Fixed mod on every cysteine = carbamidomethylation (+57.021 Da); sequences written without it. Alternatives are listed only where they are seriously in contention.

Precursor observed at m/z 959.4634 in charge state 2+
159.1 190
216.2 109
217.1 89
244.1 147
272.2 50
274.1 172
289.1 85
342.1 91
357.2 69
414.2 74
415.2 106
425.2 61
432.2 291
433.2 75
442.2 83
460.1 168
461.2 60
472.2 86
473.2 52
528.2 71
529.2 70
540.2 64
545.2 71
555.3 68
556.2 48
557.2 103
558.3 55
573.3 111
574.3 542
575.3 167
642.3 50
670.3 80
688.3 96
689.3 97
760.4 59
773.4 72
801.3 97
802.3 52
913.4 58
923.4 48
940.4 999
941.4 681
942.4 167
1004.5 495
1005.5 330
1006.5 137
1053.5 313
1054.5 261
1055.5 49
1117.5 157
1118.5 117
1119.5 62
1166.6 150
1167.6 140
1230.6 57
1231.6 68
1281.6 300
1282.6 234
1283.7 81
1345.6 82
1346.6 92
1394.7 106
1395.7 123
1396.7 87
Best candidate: SEGWIDIIPM[Oxidation]ADWVGGR (high)
Modifications: oxidation on M10 | Calculated monoisotopic mass: 1916.9091 Da | Explained intensity: 43% | From protein: Glucose-6-phosphate isomerase (pgi, Q10XI2) | Residues: 222-238 | Species: Trichodesmium erythraeum | Observed mass: 1916.912 Da | Order not shown by the fragments: S1-E2, P9-M10, W13-V14, G15-R17
Assignments:
immonium W: 159.1
b2: 217.1
y3-NH3: 272.2
b3: 274.1
y3: 289.1
a4: 432.2
b4-H2O: 442.2
b4: 460.1
b4 13C: 461.2
a5: 545.2
b5-H2O: 555.3
y5-NH3: 557.2
b5: 573.3
y5: 574.3
y5 13C: 575.3
b6-H2O: 670.3
b6: 688.3
y6: 689.3
y7: 760.4
a7: 773.4
b7: 801.3
b7 13C: 802.3
y9: 1004.5
y9 13C: 1005.5
y10: 1117.5
y10 13C: 1118.5
y11: 1230.6
y12: 1345.6

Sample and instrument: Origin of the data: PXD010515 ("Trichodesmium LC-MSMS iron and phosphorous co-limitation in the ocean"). Sample organism: Trichodesmium erythraeum IMS101. Proteins extracted, embedded in polyacrylamide tube gel, reduced, alkylated, trypsin digested, peptides extracted; label-free LC-MS/MS on Orbitrap Fusion. The sample: strain: IMS101. The sample was digested using trypsin. Mass spectrometer used: Orbitrap Fusion. Fragment masses are of low resolution, good to about 0.5 m/z.